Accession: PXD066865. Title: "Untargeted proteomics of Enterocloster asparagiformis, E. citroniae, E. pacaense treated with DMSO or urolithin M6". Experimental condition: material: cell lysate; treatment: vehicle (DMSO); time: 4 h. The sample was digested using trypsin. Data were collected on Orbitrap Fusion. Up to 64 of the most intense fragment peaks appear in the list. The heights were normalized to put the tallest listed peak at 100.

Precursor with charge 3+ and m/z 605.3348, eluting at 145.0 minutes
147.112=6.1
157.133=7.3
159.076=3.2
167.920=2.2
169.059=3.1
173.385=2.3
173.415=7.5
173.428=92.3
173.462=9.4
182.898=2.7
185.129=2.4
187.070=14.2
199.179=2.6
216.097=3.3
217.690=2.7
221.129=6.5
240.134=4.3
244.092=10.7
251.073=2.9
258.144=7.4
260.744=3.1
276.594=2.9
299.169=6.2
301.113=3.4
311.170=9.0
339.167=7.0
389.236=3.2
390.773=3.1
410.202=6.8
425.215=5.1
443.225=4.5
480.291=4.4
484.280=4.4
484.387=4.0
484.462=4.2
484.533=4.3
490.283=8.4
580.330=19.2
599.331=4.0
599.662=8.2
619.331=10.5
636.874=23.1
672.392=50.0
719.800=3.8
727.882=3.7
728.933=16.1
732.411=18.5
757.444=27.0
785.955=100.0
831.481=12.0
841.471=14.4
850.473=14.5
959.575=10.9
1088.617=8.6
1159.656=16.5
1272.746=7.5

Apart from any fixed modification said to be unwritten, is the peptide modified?
No, nothing to report.

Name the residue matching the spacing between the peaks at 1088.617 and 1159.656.
The residue mass of alanine (A) is 71.037, which matches the gap of 71.039.

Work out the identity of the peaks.
147.112 y1, 389.236 y3, 490.283 y4, 619.331 y5, 732.411 y6, 831.481 y7, 959.575 y8, 480.291 y8^2, 1088.617 y9, 1159.656 y10, 580.330 y10^2, 1272.746 y11, 636.874 y11^2, 672.392 y12^2, 728.933 y13^2, 757.444 y14^2, 785.955 y15^2, 850.473 y16^2, 244.092 b3, 301.113 b4, 258.144 y2-H2O, 841.471 y16-H2O^2, 216.097 a3, 599.331 precursor-H2O^3, 599.662 precursor-NH3^3, 157.133 int. IA-CO, 159.076 int. GE-CO, 169.059 int. GE-H2O, 185.129 int. IA, 187.070 int. GE, 299.169 int. GGIA

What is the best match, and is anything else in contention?
1. GGEGGIALAEKVLETLEK (high, 99%)

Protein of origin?
Formate--tetrahydrofolate ligase (fhs, C0D989, [Clostridium] asparagiforme), residues 412 to 429.

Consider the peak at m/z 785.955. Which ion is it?
For m/z 785.955, the assignment is y15^2: the last 15 residues (GGIALAEKVLETLEK), charge 2+.

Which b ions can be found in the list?
b3 and b4.